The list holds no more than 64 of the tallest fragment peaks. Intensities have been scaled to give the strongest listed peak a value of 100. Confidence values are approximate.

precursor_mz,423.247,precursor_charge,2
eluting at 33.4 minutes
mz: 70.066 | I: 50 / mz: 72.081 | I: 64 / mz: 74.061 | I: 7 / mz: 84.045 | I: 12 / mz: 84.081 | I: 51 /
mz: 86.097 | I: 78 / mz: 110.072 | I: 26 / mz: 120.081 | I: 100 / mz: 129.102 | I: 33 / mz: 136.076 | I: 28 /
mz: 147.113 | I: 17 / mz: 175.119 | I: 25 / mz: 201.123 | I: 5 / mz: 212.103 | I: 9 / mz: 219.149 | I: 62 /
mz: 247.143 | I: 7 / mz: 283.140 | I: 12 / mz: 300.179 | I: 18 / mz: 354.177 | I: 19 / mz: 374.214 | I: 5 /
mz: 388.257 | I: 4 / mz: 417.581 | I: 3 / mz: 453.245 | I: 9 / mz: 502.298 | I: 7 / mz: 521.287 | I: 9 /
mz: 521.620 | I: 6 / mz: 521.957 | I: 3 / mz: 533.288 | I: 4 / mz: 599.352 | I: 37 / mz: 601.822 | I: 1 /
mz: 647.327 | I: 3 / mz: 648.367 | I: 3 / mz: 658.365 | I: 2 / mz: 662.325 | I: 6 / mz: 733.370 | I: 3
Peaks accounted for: {"147.113": "y1", "388.257": "y4", "502.298": "y5", "599.352": "y6", "300.179": "y6^2", "247.143": "b2", "129.102": "y1-H2O", "219.149": "a2", "212.103": "internal-PN", "283.140": "internal-PNA", "354.177": "internal-PNAA", "453.245": "internal-PNAAV", "70.066": "imm. P", "72.081": "imm. V", "84.081": "imm. K-NH3", "120.081": "imm. F"}
Candidates:
1. VFPNAAVK (prob. 0.95)
Elemental formula: C40H64N10O10; Cleavages seen: 4 of 7; Source protein: NEDD4-binding protein 2-like 2 (N4bp2, F8VQG7); Residues: 1130-1137; Residues whose order the peaks leave open: V1-F2, A5-V7

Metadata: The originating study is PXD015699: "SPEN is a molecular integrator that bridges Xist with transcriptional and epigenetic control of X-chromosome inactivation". Species sampled: Mus musculus. Sample conditions: material: nuclear extract; extract: GFP-trap immunoprecipitate. For digestion, trypsin was used. Instrument = Q Exactive HF-X; fragmentation = HCD.